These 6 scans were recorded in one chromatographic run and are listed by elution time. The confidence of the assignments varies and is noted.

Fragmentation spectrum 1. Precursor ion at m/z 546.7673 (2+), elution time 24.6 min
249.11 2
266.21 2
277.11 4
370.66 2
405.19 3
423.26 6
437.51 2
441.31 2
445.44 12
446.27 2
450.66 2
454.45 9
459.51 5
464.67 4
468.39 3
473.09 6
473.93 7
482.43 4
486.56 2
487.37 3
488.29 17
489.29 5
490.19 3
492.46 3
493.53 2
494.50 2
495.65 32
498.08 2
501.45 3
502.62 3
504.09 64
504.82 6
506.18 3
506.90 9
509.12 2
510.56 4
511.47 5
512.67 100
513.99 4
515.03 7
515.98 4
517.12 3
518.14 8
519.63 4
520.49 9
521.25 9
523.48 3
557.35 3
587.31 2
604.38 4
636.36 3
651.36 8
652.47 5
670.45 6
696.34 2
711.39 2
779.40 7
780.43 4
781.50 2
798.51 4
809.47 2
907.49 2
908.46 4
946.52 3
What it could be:
* [Formyl]-EHQIC[Carbamidomethyl]IHK, 35%
Peak labels: 266.21 [y(2)-18]; 277.11 [b(2)-18]; 405.19 [b(3)-18]; 423.26 [b(3)]; 557.35 [y(4)]; 670.45 [y(5)]; 696.34 [b(5)]; 798.51 [y(6)]; 809.47 [b(6)]; 946.52 [b(7)]

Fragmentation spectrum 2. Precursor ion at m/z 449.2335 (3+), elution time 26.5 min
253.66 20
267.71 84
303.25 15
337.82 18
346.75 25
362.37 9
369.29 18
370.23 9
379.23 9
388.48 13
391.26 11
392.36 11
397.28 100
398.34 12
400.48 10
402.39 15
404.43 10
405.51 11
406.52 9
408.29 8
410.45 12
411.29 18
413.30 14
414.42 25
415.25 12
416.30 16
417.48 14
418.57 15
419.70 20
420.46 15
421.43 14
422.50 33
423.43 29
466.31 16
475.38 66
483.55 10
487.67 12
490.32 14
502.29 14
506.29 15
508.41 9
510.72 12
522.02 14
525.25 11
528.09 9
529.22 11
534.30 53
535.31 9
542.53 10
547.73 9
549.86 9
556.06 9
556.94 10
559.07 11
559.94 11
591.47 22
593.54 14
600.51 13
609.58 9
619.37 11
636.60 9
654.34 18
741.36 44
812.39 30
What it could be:
* [Formyl]-RLVHASEQYSK, 65%
Peak labels: 267.71 [b(4)(2+)]; 303.25 [b(5)(2+)]; 346.75 [b(6)(2+)]; 369.29 [a(3)]; 379.23 [b(3)-18 or y(3)-18]; 397.28 [b(3) or y(3)]; 411.29 [b(7)(2+)]; 475.38 [y(8)(2+) or b(8)(2+)]; 525.25 [y(4)]; 534.30 [b(4)]; 535.31 [b(4) M+1]; 556.94 [b(9)(2+)]; 600.51 [b(10)(2+)]; 654.34 [y(5)]; 741.36 [y(6)]; 812.39 [y(7)]

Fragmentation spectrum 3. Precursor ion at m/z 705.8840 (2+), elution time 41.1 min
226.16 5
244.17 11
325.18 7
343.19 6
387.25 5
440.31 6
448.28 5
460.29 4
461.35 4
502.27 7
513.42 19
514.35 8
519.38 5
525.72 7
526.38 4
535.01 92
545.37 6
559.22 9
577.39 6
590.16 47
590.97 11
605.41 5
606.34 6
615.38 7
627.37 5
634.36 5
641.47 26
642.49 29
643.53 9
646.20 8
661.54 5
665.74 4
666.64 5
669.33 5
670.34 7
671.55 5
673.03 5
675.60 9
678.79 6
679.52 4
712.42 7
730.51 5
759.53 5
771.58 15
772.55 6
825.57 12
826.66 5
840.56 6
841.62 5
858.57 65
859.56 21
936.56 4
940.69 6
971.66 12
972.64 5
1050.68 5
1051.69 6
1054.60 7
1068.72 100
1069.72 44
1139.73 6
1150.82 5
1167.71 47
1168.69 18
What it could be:
* [Formyl]-SVQPISEERIPK, 70%
* S[Formyl]VQPISEERIPK, 15%
Peak labels for the leading candidate: 226.16 [y(2)-18]; 244.17 [y(2)]; 325.18 [b(3)-18]; 343.19 [b(3)]; 440.31 [b(4)]; 513.42 [y(4)]; 514.35 [y(4) M+1]; 535.01 [y(9)(2+)]; 590.16 [y(10)-18(2+)]; 642.49 [y(5)]; 643.53 [y(5) M+1]; 771.58 [y(6)]; 772.55 [y(6) M+1]; 840.56 [y(7)-18]; 858.57 [y(7)]; 859.56 [y(7) M+1]; 971.66 [y(8)]; 972.64 [y(8) M+1]; 1050.68 [y(9)-18]; 1051.69 [y(9)-17]; 1054.60 [b(9)]; 1068.72 [y(9)]; 1069.72 [y(9) M+1]; 1139.73 [a(10)]; 1167.71 [b(10)]; 1168.69 [b(10) M+1]

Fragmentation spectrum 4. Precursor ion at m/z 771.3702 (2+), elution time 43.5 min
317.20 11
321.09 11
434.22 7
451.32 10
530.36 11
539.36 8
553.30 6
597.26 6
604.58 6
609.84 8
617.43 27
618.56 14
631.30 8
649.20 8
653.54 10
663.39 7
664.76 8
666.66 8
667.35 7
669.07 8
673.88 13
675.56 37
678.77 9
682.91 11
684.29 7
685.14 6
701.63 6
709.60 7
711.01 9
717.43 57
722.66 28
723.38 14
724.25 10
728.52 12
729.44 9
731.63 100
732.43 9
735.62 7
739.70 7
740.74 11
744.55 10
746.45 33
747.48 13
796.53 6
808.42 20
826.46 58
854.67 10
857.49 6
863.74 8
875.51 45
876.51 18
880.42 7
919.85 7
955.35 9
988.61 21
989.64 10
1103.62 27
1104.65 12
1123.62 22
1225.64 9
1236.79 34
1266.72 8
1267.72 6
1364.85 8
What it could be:
* SSTYDLQ[Deamidated]ESNVGLK, 95%
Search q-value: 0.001; Protein: Septin (Septin6, A0A8I6AA08)
Peak labels: 317.20 [y(3)]; 530.36 [y(5)]; 617.43 [y(6)]; 618.56 [y(6) M+1]; 649.20 [b(6)-18]; 667.35 [b(6)]; 675.56 [y(12)-18(2+)]; 746.45 [y(7)]; 747.48 [y(7) M+1]; 796.53 [b(7)]; 857.49 [y(8)-18]; 875.51 [y(8)]; 876.51 [y(8) M+1]; 988.61 [y(9)]; 989.64 [y(9) M+1]; 1103.62 [y(10)]; 1104.65 [y(10) M+1]; 1225.64 [b(11)]; 1266.72 [y(11)]; 1267.72 [y(11) M+1]

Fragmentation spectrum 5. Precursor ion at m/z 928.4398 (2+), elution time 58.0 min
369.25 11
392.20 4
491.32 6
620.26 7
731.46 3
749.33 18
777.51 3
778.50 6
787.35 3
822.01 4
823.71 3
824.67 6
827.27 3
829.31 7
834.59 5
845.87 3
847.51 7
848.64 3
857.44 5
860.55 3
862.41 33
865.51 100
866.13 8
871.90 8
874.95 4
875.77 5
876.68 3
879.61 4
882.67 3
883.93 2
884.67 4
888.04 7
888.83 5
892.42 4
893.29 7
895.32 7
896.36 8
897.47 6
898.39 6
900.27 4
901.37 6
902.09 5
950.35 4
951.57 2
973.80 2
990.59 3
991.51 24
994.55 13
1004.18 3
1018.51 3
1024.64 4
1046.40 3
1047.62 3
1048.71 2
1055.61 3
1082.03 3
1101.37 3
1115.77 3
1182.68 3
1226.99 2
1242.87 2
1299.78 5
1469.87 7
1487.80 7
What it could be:
* [Formyl]-SFEVEEIEPPNSTPPR, 85%
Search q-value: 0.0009; Protein: Septin-9 (Septin9, Q9QZR6)
Peak labels: 369.25 [y(3)]; 392.20 [b(3)]; 491.32 [b(4)]; 620.26 [b(5)]; 731.46 [b(6)-18]; 749.33 [b(6)]; 847.51 [y(8)-18]; 848.64 [y(8)-18 M+1]; 862.41 [b(7)]; 865.51 [y(8)]; 991.51 [b(8)]; 994.55 [y(9)]; 1487.80 [b(13)]

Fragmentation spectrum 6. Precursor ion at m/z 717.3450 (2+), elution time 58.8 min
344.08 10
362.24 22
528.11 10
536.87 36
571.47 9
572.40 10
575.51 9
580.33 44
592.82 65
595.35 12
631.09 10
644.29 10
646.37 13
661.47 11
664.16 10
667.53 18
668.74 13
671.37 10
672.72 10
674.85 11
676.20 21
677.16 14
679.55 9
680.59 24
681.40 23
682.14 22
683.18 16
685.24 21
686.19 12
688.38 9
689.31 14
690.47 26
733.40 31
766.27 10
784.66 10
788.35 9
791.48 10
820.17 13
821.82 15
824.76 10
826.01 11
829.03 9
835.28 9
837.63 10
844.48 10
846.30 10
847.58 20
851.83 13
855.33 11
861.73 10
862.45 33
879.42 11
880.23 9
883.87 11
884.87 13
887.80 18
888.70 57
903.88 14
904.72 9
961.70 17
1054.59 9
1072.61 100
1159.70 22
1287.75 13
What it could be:
* [Formyl]-M[Oxidation]VSPIESAEDLAK, 90%
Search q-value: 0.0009
Peak labels: 344.08 [b(3)-18]; 362.24 [b(3)]; 536.87 [y(10)(2+)]; 572.40 [b(5)]; 580.33 [y(11)(2+)]; 646.37 [y(6)]; 733.40 [y(7)]; 788.35 [b(7)]; 844.48 [y(8)-18]; 862.45 [y(8)]; 1054.59 [y(10)-18]; 1072.61 [y(10)]; 1159.70 [y(11)]; 1287.75 [b(12)]

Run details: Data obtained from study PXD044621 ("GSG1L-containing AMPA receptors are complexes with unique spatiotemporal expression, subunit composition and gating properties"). Sample source (organism): Rattus norvegicus. Sample details: material: brain membranes; extract: affinity purified protein complexes, in-gel tryptic digest. Protease for the digest: trypsin. Data were collected on LTQ Orbitrap Elite. Fragment m/z values are accurate only to about 0.5.